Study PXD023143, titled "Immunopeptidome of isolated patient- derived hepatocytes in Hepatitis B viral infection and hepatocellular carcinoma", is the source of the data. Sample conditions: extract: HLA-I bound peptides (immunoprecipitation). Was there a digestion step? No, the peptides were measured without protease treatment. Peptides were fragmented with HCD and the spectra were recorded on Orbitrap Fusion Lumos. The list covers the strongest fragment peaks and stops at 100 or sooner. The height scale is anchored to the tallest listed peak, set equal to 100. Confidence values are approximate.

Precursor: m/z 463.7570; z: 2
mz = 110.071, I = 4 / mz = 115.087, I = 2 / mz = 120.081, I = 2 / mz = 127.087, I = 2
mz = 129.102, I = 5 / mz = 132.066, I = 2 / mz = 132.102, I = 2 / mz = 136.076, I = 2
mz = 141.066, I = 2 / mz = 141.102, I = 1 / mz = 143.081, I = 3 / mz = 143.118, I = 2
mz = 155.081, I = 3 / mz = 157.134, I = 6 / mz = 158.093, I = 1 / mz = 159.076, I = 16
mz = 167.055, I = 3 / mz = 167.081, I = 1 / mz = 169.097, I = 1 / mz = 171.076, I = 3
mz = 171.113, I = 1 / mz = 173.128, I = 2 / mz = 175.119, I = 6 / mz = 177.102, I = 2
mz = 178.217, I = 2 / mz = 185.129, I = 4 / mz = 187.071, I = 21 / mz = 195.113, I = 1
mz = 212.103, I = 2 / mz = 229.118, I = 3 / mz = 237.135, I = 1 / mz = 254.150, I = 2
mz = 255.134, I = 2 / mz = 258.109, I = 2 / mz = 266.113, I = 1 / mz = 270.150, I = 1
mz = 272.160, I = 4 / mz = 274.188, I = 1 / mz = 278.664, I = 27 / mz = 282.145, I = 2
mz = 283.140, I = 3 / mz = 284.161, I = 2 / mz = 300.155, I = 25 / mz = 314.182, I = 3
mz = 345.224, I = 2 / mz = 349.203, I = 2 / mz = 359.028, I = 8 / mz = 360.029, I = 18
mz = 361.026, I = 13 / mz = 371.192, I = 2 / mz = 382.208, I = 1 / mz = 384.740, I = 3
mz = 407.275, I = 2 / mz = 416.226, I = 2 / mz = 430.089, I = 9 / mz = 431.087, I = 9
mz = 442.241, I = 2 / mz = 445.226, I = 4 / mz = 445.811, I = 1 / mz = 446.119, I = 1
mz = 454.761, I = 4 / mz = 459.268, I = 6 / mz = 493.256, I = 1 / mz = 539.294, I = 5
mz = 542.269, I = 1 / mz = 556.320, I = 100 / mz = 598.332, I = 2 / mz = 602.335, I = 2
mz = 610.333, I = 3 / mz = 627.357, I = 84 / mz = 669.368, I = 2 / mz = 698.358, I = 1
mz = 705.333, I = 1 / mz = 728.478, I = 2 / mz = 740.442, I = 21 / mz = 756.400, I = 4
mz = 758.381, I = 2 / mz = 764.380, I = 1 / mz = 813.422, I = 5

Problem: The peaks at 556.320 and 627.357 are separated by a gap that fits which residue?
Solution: Observed 71.037, residue mass 71.037, matched to alanine (A).

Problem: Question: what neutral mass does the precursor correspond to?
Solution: 925.499 Da, where the mass equals 2 times (m/z − 1.00728).

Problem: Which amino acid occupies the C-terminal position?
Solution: R, arginine.

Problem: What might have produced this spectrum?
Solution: DAIAPNAVR
Match confidence: secure, 99%

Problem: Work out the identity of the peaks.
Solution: 141.102 (internal AP-CO); 143.118 (internal AV-CO); 157.134 (internal AI-CO); 158.093 (y1-NH3+); 159.076 (a2+); 169.097 (internal AP); 171.113 (internal AV); 175.119 (y1+); 185.129 (internal AI); 187.071 (b2+); 212.103 (internal PN); 270.150 (y5-NH3++); 272.160 (a3+); 274.188 (y2+); 278.664 (y5++); 282.145 (b3-H2O+); 283.140 (internal APN); 300.155 (b3+); 314.182 (y6++); 345.224 (y3+); 371.192 (b4+); 382.208 (internal PNAV); 442.241 (y4-NH3+); 459.268 (y4+); 539.294 (y5-NH3+); 556.320 (y5+); 610.333 (y6-NH3+); 627.357 (y6+); 740.442 (y7+)

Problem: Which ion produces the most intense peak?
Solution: Assignment for m/z 556.320: y5+, i.e. the last 5 residues (PNAVR), charge 1+.

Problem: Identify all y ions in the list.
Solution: y1, y2, y3, y4, y5, y6 and y7.

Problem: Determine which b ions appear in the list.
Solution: b2, b3 and b4.

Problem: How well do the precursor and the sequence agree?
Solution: Calc. m/z 463.7563, error +1.4 ppm.